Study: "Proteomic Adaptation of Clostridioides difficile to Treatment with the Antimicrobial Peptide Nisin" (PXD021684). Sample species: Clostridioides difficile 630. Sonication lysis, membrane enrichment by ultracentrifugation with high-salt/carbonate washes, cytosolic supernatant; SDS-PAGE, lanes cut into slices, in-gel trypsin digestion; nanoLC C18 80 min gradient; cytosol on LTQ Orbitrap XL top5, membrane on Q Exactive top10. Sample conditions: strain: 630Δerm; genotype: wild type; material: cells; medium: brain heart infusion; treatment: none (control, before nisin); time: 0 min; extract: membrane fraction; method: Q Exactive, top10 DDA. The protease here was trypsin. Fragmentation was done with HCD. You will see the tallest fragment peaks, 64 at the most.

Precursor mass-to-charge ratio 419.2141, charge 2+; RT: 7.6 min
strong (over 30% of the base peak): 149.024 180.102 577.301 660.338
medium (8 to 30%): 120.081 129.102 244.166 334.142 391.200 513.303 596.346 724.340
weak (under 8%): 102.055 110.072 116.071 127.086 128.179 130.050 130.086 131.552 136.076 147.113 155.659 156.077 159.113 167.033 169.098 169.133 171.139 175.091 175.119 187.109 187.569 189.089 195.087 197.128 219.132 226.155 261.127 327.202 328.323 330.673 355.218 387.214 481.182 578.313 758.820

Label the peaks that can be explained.
y1-H2O = 129.102, y1-NH3 = 130.086, y1 = 147.113, b2-CH4SO = 197.128, y2-H2O = 226.155, y2 = 244.166, b2 = 261.127, y3-CH4SO = 327.202, internal M[Oxidation]SV = 334.142, precursor-CH4SO++ = 387.214, y3 = 391.200, internal M[Oxidation]SVM[Oxidation] = 481.182, y5-CH4SO = 513.303, y5 = 577.301, y6-CH4SO = 660.338, y6 = 724.340

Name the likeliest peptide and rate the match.
  IM[Oxidation]SVM[Oxidation]PK (99%)